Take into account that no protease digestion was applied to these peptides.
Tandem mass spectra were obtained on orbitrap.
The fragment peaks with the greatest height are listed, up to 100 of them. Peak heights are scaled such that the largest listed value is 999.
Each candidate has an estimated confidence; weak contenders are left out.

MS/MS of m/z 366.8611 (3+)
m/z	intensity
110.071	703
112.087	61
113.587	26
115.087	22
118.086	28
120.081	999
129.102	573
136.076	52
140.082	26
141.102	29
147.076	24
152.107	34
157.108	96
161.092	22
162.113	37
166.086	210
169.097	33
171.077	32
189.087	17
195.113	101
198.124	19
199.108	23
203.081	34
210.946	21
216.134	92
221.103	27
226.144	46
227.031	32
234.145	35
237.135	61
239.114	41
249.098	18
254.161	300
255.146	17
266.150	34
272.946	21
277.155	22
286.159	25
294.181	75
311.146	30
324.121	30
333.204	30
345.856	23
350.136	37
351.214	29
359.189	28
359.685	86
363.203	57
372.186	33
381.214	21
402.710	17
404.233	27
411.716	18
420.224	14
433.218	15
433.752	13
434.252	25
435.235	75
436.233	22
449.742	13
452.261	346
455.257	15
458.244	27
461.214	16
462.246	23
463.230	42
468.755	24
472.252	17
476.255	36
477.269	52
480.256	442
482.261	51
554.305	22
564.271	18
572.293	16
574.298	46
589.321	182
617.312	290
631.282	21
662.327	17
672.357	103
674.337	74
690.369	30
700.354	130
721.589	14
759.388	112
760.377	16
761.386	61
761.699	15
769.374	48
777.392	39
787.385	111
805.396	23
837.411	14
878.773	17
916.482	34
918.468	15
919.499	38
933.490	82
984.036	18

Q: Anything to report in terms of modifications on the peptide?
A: No modification to report.

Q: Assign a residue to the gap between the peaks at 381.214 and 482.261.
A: gap=101.047; residue=threonine (T); residue mass=101.048

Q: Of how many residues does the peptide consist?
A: 9 residues in total.

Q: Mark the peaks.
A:
immonium F 120.081
immonium H 110.071
b4 480.256
a4 452.261
b2 254.161
b5 617.312
y1 166.086
a5 589.321
b6-H2O 700.354
b7-H2O 787.385
int. PP 195.113
int. SK 216.134
b6^2 359.685
b8 933.490
y2 294.181
b2-NH3 237.135
immonium R-NH3 112.087
y3-H2O 363.203
y4 482.261
b4-NH3 463.230
int. HT 239.114
int. TS-H2O 171.077
b3-H2O 333.204
b3 351.214
b8-H2O^2 458.244
int. HT-H2O 221.103
b7 805.396
b4-H2O 462.246
y2-NH3 277.155
int. TS-CO 161.092
y3 381.214
int. SK-H2O 198.124
int. TS 189.087
int. PPEH 461.214

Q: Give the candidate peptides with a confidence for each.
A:
#1 RPPEHTSKF - 99%

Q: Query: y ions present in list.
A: y1, y2, y3 and y4.